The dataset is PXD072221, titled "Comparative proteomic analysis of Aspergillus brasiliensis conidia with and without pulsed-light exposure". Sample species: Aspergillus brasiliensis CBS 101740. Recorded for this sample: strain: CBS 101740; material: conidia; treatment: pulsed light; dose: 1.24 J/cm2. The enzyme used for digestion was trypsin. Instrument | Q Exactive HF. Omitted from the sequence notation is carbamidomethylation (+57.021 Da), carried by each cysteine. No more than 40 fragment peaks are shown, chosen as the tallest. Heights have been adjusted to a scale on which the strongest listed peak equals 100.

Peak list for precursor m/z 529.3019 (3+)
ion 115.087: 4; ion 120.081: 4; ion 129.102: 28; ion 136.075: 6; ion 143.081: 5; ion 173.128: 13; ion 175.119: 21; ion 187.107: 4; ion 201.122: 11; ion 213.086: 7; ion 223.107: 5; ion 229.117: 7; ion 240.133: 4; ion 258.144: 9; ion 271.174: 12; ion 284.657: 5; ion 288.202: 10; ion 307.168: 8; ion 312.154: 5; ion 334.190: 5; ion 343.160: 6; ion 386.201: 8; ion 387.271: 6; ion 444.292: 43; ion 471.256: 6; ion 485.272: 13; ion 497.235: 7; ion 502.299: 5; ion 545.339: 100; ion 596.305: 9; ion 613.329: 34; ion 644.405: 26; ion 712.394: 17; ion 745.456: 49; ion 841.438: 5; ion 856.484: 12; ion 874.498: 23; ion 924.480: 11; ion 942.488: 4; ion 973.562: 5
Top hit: AAKDVQVETVTGVLR
Chance of being right: 99%
Alternatives: n/a
Elemental formula: C68H120N20O23
Precursor error: +0.2 ppm
Share of listed intensity explained: 86%
Bonds covered: 13 of 14
Protein match: ATP citrate synthase (ASPBRDRAFT_113999, A0A1L9V0K1)
Precursor neutral mass: 1584.884 Da
Peak identities: 115.087 a2; 143.081 b2; 173.128 int(TV-CO); 175.119 y1; 201.122 int(TV); 229.117 int(VE); 240.133 int(VTG-H2O); 258.144 int(VTG); 271.174 b3; 288.202 y2; 307.168 b6++; 343.160 int(DVQ); 386.201 b4; 387.271 y3; 444.292 y4; 471.256 int(KDVQ); 485.272 b5; 545.339 y5; 596.305 b6-NH3; 613.329 b6; 644.405 y6; 712.394 b7; 745.456 y7; 841.438 b8; 856.484 y8-H2O; 874.498 y8; 924.480 b9-H2O; 942.488 b9; 973.562 y9